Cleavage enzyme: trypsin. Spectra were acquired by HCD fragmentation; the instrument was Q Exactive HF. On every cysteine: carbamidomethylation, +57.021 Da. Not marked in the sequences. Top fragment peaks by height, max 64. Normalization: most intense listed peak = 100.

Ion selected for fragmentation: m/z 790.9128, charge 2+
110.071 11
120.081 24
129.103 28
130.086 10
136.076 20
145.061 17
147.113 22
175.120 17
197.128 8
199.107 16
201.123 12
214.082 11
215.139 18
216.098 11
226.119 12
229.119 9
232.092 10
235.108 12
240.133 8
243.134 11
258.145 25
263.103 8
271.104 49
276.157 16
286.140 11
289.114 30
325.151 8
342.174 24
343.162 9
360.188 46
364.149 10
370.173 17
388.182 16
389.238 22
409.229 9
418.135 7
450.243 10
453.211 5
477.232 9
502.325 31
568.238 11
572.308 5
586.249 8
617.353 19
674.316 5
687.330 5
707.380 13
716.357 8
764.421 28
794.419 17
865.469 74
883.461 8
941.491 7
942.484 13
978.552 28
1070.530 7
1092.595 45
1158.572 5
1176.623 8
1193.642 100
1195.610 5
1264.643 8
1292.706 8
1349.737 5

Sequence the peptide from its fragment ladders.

Charge 2+ and m/z 790.9128 put the neutral mass of the precursor at 1579.811 Da.

The y-ion series, read from the C-terminus, with a start of 19.018 (water plus a proton):
y1 147.113: +128.095 = K
y2 276.157: +129.044 = E
y3 389.238: +113.081 = L/I
y4 502.325: +113.087 = L/I
y5 617.353: +115.028 = D
y6 764.421: +147.068 = F
y7 865.469: +101.048 = T
y8 978.552: +113.083 = L/I
y9 1092.595: +114.043 = N
y10 1193.642: +101.047 = T
y11 1292.706: +99.064 = V
y12 1349.737: +57.031 = G
MH+ minus the last y ion: 231.08 = a mass that would fit A + C(+57.02)

b series | from N-terminus | start H+ (1.007):
b2 145.061: +144.054 = a mass that would fit G + S
b3 232.092: +87.031 = S
b4 289.114: +57.022 = G
b5 388.182: +99.068 = V
b? 716.357: +328.175 = an unread stretch

Reading, N- to C-terminus: <144.054>SGVTNLTFDLLEK (unresolved stretches are given as masses). L = Leu or Ile.

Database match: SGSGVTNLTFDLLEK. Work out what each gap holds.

144.054 = SG (calculated 144.053)
The peptide's calculated mass is 1579.809 Da.

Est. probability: 99%
Annotation: 147.113 y1; 276.157 y2; 389.238 y3; 502.325 y4; 617.353 y5; 764.421 y6; 865.469 y7; 978.552 y8; 1092.595 y9; 1193.642 y10; 1292.706 y11; 1349.737 y12; 145.061 b2; 232.092 b3; 289.114 b4; 388.182 b5; 716.357 b8; 129.103 y1-H2O; 130.086 y1-NH3; 258.145 y2-H2O; 1176.623 y10-NH3; 214.082 b3-H2O; 271.104 b4-H2O; 370.173 b5-H2O; 586.249 b7-NH3; 360.188 a5; 197.128 internal LT-H2O; 201.123 internal VT; 215.139 internal LT; 216.098 internal TN; 229.119 internal DL; 235.108 internal FD-CO; 243.134 internal LE; 263.103 internal FD; 364.149 internal TFD; 477.232 internal LTFD; 120.081 Imm-F